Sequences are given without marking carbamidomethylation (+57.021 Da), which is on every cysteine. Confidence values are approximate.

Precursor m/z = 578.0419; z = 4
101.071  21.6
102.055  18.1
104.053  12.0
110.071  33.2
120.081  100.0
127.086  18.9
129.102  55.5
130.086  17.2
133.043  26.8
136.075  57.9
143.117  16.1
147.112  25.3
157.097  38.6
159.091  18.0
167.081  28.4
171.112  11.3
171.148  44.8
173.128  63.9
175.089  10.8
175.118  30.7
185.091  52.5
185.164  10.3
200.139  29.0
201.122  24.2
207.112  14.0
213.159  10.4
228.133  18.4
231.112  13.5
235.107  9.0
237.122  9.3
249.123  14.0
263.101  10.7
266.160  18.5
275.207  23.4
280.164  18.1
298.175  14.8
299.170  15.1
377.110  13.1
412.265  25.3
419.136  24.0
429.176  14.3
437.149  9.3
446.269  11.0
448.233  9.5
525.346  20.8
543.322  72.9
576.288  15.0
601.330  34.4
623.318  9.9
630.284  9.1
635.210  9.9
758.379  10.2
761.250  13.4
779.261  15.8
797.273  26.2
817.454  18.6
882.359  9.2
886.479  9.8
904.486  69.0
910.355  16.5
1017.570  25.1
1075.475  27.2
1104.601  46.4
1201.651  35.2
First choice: EFCTDSGLVVPSISYELHKK
Probability: 0.99
Modified residues: only the fixed ones
Precursor mass error: -1.1 ppm
Matched intensity: 70%
Labelled peaks: 102.055 a1 | 110.071 imm. H | 120.081 imm. F | 129.102 y1-H2O | 130.086 y1-NH3 | 133.043 imm. C(cam) | 136.075 imm. Y | 143.117 internal-GL-CO | 147.112 y1 | 157.097 internal-PS-CO | 167.081 internal-PS-H2O | 171.112 internal-GL | 173.128 internal-SI-CO | 185.091 internal-PS | 185.164 internal-LV-CO | 201.122 internal-SI | 213.159 internal-LV | 249.123 a2 | 266.160 internal-HK | 275.207 y2 | 280.164 internal-PSI-H2O | 298.175 internal-PSI | 377.110 internal-CTD | 412.265 y3 | 419.136 b3-H2O | 437.149 b3 | 525.346 y4 | 601.330 y10^2 | 635.210 b5-H2O | 779.261 b7-H2O | 797.273 b7 | 817.454 y6 | 882.359 a8 | 886.479 y16^2 | 904.486 y7 | 910.355 b8 | 1017.570 y8 | 1104.601 y9 | 1201.651 y10

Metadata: Sample organism: Homo sapiens. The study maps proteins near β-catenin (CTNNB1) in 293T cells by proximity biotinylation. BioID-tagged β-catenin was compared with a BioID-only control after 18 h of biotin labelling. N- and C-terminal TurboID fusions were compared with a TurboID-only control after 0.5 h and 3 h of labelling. The protease used was trypsin. Fragment spectra were generated by HCD and measured on LTQ Orbitrap Velos.